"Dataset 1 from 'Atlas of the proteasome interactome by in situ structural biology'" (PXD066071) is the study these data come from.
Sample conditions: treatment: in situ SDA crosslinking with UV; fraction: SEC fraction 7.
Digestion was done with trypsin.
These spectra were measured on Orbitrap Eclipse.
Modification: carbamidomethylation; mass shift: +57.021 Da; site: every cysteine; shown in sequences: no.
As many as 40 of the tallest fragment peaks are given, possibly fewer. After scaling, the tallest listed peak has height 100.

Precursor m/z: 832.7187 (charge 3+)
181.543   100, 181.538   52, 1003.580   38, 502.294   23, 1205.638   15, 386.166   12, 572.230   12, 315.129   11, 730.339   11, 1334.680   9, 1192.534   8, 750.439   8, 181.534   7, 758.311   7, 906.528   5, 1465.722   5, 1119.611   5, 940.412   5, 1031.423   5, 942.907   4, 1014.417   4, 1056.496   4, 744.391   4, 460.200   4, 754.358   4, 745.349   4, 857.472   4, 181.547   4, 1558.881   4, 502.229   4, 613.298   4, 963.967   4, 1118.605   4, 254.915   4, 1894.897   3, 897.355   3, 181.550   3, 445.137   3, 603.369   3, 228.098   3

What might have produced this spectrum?
  [Acetyl]-TGNAGEWCLMESDPGVFTELIK, 0.99

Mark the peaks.
y(5) = 603.37 | y(6) = 750.44 | y(8) = 906.53 | y(9) = 1003.58 | y(9)²⁺ = 502.29 | y(10) = 1118.61 | y(11) = 1205.64 | y(12) = 1334.68 | y(13) = 1465.72 | b(3) = 315.13 | b(4) = 386.17 | b(6) = 572.23 | b(7) = 758.31 | b(9) = 1031.42 | internal WCL = 460.20 | y(10) iso1 = 1119.61

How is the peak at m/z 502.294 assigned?
Peak m/z 502.294 -> y(9)²⁺: the last 9 residues (PGVFTELIK), charge 2+.

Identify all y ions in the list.
y5, y6, y8, y9, y10, y11, y12 and y13.

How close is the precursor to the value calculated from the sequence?
The calculated m/z equals 832.7189; accordingly, the error equals -0.2 ppm.